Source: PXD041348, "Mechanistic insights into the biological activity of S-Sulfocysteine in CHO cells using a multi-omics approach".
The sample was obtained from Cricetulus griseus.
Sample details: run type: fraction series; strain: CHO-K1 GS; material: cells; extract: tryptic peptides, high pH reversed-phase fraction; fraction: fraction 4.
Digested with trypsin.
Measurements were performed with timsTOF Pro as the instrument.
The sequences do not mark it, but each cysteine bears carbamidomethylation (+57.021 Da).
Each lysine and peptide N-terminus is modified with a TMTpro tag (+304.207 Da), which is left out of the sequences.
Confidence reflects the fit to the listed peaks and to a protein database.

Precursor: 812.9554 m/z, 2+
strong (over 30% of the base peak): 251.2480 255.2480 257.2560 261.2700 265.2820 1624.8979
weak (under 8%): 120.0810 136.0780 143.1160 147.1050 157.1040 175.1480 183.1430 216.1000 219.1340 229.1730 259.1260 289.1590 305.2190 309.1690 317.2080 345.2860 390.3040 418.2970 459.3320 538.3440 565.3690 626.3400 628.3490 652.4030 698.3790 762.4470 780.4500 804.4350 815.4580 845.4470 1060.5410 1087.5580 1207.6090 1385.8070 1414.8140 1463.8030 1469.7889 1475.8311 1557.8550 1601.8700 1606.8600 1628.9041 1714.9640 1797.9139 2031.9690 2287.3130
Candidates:
1) LFSQFCSK (confidence 0.90)
Modified residues: only the fixed ones
Chemical formula: C62[13C]14H119N13[15N]4O19S
Share of listed intensity explained: 27%
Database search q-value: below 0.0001
Measured neutral mass: 1623.896 Da
Annotated peaks:
ion	m/z
F immonium	120.08
a1	390.30
b1	418.30
y2	538.34
b2	565.37
b3	652.40
y3	698.38
b4-18	762.45
b4	780.45
p-17(2+)	804.44
y4	845.45
y6	1060.54
b6	1087.56
y7	1207.61
p	1624.90